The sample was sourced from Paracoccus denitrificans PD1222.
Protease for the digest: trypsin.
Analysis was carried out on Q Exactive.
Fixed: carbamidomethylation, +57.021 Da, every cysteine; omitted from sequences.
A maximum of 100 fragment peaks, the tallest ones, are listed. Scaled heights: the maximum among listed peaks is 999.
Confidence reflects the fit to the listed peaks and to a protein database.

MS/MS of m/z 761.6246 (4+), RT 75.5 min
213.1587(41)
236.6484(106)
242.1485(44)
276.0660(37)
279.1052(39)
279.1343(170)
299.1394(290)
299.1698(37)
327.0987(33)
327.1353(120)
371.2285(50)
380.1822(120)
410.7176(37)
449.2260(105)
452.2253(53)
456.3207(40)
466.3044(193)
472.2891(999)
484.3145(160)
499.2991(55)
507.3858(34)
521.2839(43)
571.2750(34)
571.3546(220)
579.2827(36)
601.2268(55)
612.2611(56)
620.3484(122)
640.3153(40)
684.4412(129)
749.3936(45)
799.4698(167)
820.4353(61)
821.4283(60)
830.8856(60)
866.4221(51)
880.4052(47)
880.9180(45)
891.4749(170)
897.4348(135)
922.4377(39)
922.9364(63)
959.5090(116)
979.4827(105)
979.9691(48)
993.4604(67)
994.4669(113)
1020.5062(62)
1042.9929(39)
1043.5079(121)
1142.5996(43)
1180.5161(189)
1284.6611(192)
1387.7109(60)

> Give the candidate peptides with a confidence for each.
{"LQAHAVEAAEQCGGTHVPEVCDLVPLSR": "99%"}

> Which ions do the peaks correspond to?
213.1587,internal LV
236.6484,y4^2
242.1485,b2
276.0660,internal CD
410.7176,b8^2
472.2891,y4
521.2839,b5
571.3546,y5
601.2268,internal PEVCD
620.3484,b6
684.4412,y6
749.3936,b7
799.4698,y7
820.4353,b8
830.8856,b16^2
880.4052,b17^2
891.4749,b9
959.5090,y8
993.4604,b19^2
1020.5062,b10
1042.9929,b20^2
1180.5161,b22^2
1284.6611,y11

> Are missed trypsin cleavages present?
It has none.

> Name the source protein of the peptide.
Ribosomal RNA small subunit methyltransferase E (Pden_0624, A1AZP2), residues 124 to 151.